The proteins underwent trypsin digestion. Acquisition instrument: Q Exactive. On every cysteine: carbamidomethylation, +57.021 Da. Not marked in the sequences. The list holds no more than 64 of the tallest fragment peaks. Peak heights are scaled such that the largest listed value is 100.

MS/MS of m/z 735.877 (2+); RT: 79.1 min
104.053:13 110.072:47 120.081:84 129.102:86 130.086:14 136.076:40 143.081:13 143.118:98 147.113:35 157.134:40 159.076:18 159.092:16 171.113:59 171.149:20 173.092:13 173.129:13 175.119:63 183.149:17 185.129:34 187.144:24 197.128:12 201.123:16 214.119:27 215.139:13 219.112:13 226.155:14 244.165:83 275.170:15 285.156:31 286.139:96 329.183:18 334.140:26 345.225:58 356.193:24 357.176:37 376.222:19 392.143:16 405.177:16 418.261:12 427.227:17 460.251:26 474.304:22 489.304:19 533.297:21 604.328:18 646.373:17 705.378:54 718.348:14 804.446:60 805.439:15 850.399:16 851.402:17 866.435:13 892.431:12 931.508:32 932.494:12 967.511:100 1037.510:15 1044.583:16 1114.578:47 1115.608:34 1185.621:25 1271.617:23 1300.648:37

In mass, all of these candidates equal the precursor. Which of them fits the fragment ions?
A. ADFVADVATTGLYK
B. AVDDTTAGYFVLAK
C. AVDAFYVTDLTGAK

C = AVDAFYVTDLTGAK. For the b and y ions, the match counts are 4 for A, 5 for B and 14 for C.

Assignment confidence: very strong, 99%
Peaks accounted for: 120.081 immonium F | 129.102 y1-H2O | 130.086 y1-NH3 | 136.076 immonium Y | 143.118 a2 | 147.113 y1 | 159.076 internal TG | 171.113 b2 | 187.144 internal LT-CO | 197.128 internal LT-H2O | 201.123 y2-NH3 | 215.139 internal LT | 219.112 internal AF | 275.170 y3 | 286.139 b3 | 329.183 a4 | 334.140 internal DAF | 357.176 b4 | 376.222 y4 | 489.304 y5 | 604.328 y6 | 705.378 y7 | 804.446 y8 | 967.511 y9 | 1114.578 y10 | 1185.621 y11 | 1300.648 y12